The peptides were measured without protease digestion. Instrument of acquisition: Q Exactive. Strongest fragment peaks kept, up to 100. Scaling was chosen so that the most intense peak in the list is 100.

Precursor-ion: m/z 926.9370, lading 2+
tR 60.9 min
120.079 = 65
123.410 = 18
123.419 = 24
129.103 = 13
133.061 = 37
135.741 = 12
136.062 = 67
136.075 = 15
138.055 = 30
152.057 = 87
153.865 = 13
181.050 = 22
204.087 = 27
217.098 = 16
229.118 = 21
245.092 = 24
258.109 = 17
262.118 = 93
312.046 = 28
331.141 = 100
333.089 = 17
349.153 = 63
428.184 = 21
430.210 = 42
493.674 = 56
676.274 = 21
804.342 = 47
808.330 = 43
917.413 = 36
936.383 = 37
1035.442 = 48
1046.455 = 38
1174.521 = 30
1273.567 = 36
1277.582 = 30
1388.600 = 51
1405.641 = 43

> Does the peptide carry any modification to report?
Yes, list oxidation on M12.

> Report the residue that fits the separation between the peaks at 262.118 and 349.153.
The residue matching the gap of 87.035 is serine (S), residue mass 87.032.

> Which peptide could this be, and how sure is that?
FNSVQELVQHYM(ox)EVN
Posterior probability: 0.99

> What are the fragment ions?
133.061 is y(1); 808.330 is y(6); 936.383 is y(7); 1035.442 is y(8); 1277.582 is y(10); 1405.641 is y(11); 262.118 is b(2); 349.153 is b(3); 1388.600 is y(11)-NH3; 245.092 is b(2)-NH3; 331.141 is b(3)-H2O; 430.210 is b(4)-H2O; 229.118 is int. EV; 258.109 is int. QE; 120.079 is F immonium; 136.075 is Y immonium